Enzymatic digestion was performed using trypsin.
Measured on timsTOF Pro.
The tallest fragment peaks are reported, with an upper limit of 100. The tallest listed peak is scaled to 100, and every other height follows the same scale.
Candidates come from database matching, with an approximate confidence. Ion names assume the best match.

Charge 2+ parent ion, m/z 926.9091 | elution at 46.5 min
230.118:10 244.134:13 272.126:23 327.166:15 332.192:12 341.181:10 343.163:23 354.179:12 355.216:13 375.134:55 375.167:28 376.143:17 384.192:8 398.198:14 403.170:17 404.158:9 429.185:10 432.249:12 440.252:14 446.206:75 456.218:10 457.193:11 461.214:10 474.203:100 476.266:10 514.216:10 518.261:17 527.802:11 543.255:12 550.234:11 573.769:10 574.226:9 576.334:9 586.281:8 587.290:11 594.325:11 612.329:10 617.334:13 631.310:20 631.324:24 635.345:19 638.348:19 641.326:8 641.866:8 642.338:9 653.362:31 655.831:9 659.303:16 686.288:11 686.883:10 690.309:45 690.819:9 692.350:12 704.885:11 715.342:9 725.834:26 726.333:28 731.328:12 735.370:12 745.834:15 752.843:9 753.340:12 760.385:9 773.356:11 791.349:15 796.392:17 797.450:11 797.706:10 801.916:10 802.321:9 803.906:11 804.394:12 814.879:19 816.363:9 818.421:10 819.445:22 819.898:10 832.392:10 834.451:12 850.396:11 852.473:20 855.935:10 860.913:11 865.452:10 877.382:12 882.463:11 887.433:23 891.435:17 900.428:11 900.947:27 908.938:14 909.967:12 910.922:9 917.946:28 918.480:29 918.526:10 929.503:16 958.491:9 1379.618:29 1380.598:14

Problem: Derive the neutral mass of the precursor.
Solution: Neutral mass = 2 × (m/z − 1.00728) = 1851.804 Da.

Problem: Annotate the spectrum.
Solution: 332.19 y3 +GQK | 518.26 y5 +AD | 760.39 y7 +EL | 891.44 y8 +M | 1379.62 y12 | 690.31 y12++ | 725.83 y13++ +A | 791.35 y14++ +M | 877.38 y16++ +GD | 272.13 b3 +VGD | 403.17 b4 +M | 474.20 b5 +A | 686.29 b7 +PD | 244.13 a3 | 446.21 a5 | 375.13 internal-GDMA | 726.33 y13++ isotope

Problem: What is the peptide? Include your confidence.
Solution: VGDMAPDFEMELADGQK
Probability: 99%
Close rivals: none

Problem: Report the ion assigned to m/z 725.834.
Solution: m/z 725.834 = y13++; the last 13 residues (APDFEMELADGQK), charge 2+.

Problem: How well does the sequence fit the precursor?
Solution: We calculate m/z 926.9082, so the error is +0.9 ppm.

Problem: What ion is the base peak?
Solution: m/z 474.203 is due to b5, that is, the first 5 residues (VGDMA), charge 1+.

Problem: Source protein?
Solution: TlpA family protein disulfide reductase (F2Y51_03190, A0A4Q5HTY2), residues 36 to 52.